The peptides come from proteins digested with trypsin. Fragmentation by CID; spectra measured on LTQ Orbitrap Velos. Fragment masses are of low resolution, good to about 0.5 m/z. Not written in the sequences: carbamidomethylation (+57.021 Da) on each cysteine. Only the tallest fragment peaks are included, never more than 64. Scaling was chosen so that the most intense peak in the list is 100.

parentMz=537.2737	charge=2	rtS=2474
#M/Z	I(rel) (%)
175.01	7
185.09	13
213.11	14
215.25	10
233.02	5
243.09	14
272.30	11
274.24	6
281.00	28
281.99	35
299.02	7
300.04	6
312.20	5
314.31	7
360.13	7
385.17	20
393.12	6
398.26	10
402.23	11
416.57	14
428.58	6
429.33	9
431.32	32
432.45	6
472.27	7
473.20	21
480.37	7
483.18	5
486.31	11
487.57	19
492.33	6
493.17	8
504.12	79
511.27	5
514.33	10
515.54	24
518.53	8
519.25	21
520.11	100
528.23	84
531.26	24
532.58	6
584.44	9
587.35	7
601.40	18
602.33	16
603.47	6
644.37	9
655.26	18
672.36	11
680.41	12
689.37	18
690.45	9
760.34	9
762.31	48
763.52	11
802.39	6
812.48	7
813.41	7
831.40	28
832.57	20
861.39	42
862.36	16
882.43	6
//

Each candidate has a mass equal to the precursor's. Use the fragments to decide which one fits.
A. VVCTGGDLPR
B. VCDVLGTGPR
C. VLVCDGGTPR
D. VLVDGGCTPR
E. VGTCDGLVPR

The peptide is VLVCDGGTPR (C). b and y ions with a match: 6 for A, 6 for B, 13 for C, 9 for D and 4 for E.

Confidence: near certain
Assigned peaks: 175.01 y1, 185.09 a2, 213.11 b2, 272.30 y2, 312.20 b3, 431.32 y8++, 472.27 b4, 528.23 prec-H2O++, 587.35 b5, 602.33 y6, 603.47 y6 M+1, 644.37 b6, 762.31 y7, 802.39 b8, 861.39 y8, 862.36 y8 M+1, 882.43 b9-NH3